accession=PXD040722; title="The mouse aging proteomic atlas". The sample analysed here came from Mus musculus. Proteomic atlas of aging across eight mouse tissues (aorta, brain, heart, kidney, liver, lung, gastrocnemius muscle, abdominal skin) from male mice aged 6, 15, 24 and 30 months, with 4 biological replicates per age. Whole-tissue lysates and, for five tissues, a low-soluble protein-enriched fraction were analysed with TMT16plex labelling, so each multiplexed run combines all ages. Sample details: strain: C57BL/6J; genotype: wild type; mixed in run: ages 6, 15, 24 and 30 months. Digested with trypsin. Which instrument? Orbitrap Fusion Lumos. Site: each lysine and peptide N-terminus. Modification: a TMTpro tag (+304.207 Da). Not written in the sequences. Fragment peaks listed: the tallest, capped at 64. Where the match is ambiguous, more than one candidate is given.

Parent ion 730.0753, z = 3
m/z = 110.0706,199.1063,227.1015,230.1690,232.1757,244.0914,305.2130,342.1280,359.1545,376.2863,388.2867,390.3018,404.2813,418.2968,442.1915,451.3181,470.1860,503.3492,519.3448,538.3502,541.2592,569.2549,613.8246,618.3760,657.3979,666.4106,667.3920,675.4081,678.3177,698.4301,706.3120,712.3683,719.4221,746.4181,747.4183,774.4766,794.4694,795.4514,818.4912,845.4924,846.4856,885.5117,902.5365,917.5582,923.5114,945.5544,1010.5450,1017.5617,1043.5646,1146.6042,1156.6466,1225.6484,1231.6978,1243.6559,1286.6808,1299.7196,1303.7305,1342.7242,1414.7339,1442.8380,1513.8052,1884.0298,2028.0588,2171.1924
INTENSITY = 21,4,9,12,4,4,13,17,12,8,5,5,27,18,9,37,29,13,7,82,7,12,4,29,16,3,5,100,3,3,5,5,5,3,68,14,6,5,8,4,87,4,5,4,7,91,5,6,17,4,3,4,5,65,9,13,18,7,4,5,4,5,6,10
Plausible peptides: {"VVDEVVPEDQVHSK": 0.99}
Mods: only the fixed ones
Elemental formula: C84[13C]14H160N20[15N]4O31
Error: +0.4 ppm
Matched intensity: 79%
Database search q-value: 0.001
Source protein: Enoyl-CoA delta isomerase 1, mitochondrial (Eci1, P42125)
Protein's organism: Mus musculus
Termini: one end was not made by the enzyme
Residues whose order the peaks leave open: none
Peak assignments: 110.0706 (immonium H), 199.1063 (internal PE-CO), 227.1015 (internal PE), 244.0914 (internal DQ), 305.2130 (cleaved tag), 342.1280 (internal PED), 376.2863 (a_1), 404.2813 (b_1), 451.3181 (y_1), 470.1860 (internal PEDQ), 503.3492 (b_2), 538.3502 (y_2), 569.2549 (internal PEDQV), 613.8246 (y_8-NH3²⁺), 618.3760 (b_3), 657.3979 (y_3-H2O), 675.4081 (y_3), 706.3120 (internal PEDQVH), 719.4221 (a_4), 747.4183 (b_4), 774.4766 (y_4), 818.4912 (a_5), 846.4856 (b_5), 885.5117 (y_5-NH3), 902.5365 (y_5), 917.5582 (a_6), 945.5544 (b_6), 1017.5617 (y_6), 1146.6042 (y_7), 1225.6484 (y_8-H2O), 1243.6559 (y_8), 1286.6808 (b_9), 1342.7242 (y_9), 1414.7339 (b_10), 1513.8052 (b_11)